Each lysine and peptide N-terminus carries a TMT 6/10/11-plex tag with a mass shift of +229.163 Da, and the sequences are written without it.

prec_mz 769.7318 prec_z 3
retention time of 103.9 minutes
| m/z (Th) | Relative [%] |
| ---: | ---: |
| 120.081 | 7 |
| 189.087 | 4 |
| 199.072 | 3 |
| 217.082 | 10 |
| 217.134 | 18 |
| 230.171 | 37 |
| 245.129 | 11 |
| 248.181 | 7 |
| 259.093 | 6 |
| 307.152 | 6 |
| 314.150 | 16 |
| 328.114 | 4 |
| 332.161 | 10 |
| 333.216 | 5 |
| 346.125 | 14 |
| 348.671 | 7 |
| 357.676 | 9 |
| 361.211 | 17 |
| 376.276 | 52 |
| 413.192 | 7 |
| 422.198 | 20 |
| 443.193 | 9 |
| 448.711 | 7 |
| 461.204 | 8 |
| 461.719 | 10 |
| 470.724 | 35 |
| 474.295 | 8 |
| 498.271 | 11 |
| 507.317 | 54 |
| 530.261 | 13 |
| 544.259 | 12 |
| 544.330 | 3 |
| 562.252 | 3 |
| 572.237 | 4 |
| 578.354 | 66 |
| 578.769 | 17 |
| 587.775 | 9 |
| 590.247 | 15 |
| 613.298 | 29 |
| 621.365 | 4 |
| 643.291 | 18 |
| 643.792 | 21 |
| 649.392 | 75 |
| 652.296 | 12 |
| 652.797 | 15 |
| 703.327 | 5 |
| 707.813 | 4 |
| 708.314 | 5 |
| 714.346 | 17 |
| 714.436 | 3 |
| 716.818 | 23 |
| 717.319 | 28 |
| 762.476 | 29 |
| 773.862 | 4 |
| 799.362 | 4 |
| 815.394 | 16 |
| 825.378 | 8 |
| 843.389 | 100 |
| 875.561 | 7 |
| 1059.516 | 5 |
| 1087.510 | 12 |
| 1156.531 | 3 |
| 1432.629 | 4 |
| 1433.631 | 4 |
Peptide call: MHDTEPFSEELLAAMK
P(correct): 99%
Modifications: only the fixed ones | Theoretical neutral mass: 2306.1692 Da | Precursor mass error: +1.9 ppm | Bonds covered: 15 of 15 | From protein: G protein alpha o subunit (Galphao, P16378) | Location: 114-129 | Order not shown by the fragments: none
Fragment matches: 376.276 y1; 507.317 y2; 578.354 y3; 649.392 y4; 762.476 y5; 875.561 y6; 361.211 b1; 498.271 b2; 613.298 b3; 307.152 b3^2; 714.346 b4; 357.676 b4^2; 843.389 b5; 422.198 b5^2; 470.724 b6^2; 1087.510 b7; 544.259 b7^2; 587.775 b8^2; 652.296 b9^2; 1432.629 b10; 716.818 b10^2; 348.671 b4-18^2; 825.378 b5-18; 413.192 b5-18^2; 461.719 b6-18^2; 1156.531 b8-18; 578.769 b8-18^2; 643.291 b9-18^2; 707.813 b10-18^2; 333.216 a1; 815.394 a5; 1059.516 a7; 189.087 int DT-28; 199.072 int DT-18; 217.082 int DT; 217.134 int PF-28; 245.129 int PF; 259.093 int EE; 314.150 int PFS-18; 328.114 int DTE-18; 332.161 int PFS; 346.125 int DTE; 461.204 int EPFS; 590.247 int PFSEE; 703.327 int PFSEEL; 120.081 imm(F); 230.171 intact tag; 643.792 b9-18^2 13C; 652.797 b9^2 13C; 708.314 b10-18^2 13C; 717.319 b10^2 13C; 1433.631 b10 13C

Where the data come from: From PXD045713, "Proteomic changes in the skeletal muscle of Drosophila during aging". The sample was sourced from Drosophila melanogaster. The sample: run type: fraction series; strain: w1118; material: thorax (skeletal muscle), male; mixed conditions: age 1 week and 8 weeks; fraction: 15. The proteins were cleaved with trypsin. Setup: Orbitrap Fusion, HCD.